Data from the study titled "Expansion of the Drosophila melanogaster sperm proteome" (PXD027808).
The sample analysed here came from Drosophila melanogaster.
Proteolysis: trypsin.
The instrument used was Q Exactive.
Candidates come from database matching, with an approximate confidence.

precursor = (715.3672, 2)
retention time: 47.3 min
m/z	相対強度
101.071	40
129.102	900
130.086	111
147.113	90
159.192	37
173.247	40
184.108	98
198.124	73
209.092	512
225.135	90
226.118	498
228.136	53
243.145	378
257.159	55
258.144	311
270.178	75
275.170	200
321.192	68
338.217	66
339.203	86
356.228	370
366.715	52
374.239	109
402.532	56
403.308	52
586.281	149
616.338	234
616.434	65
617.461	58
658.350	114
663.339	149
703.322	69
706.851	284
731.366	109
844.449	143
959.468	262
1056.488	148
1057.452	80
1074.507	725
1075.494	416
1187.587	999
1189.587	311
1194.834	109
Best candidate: NKLDDLDNQVQK
Estimated confidence: 99%
Could also be: none close
PTMs: none
Molecular formula: C59H100N18O23
Monoisotopic mass: 1428.7209 Da
Precursor error: -0.7 ppm
Share of listed intensity explained: 73%
Cleavages seen: 10 of 11
Observed mass: 1428.720 Da
Residues whose order the peaks leave open: N8-Q9
Fragment ions: 101.071 = Imm-Q; 129.102 = y1-18; 130.086 = y1-17; 147.113 = y1; 225.135 = b2-18; 226.118 = b2-17; 243.145 = b2; 257.159 = y2-18; 258.144 = y2-17; 275.170 = y2; 338.217 = b3-18; 339.203 = b3-17; 356.228 = b3; 374.239 = y3; 586.281 = b5; 616.338 = y5; 658.350 = y11^2; 706.851 = p-17^2; 731.366 = y6; 844.449 = y7; 959.468 = y8; 1056.488 = b9; 1074.507 = y9; 1187.587 = y10